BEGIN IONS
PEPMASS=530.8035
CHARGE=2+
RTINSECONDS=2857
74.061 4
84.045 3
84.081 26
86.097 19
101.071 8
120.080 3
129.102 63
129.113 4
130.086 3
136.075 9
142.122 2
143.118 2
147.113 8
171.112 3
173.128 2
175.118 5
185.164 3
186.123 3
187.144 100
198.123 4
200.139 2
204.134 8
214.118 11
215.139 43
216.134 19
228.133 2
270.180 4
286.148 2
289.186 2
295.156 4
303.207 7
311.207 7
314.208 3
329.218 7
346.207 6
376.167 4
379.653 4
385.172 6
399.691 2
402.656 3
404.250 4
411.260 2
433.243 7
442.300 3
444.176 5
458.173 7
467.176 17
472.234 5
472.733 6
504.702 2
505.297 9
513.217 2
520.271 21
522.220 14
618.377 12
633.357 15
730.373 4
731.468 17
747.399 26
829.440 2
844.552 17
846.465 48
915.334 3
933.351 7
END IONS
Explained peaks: y1 +K (147.113) | y3 +AA (289.186) | y4 +G (346.207) | y5 +S (433.243) | y6 +S (520.271) | y7 +I (633.357) | y8 +N (747.399) | y9 +V (846.465) | b2 +TI (215.139) | b3 +V (314.208) | y1-H2O (129.102) | y1-NH3 (130.086) | y2-H2O (200.139) | y8-NH3 (730.373) | y9-NH3 (829.440) | a1 (74.061) | a2 (187.144) | int. VN-CO (186.123) | int. VN (214.118) | int. NI (228.133) | Imm-K-NH3 (84.081) | Imm-L/I (86.097)
Call: TIVNISSGAAK (prob. 99%)
Error: +0.0 ppm | Bond coverage: 8 of 10 | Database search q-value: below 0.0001 | Protein's organism: Bacillus atrophaeus | Residues whose order the peaks leave open: T1-I2
Probably co-isolated: SKLLITTVGK, charge 2, m/z 530.34; its peaks: y2 (204.134) | b2 (216.134) | b3 (329.218) | y4 (404.250) | b4 (442.300) | y5 (505.297) | y6 (618.377) | y7 (731.468) | y8 (844.552)

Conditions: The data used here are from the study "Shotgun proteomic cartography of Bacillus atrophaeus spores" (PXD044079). Taxon: Bacillus atrophaeus ATCC 9372. Digest: trypsin. Instrument of acquisition: Q Exactive HF.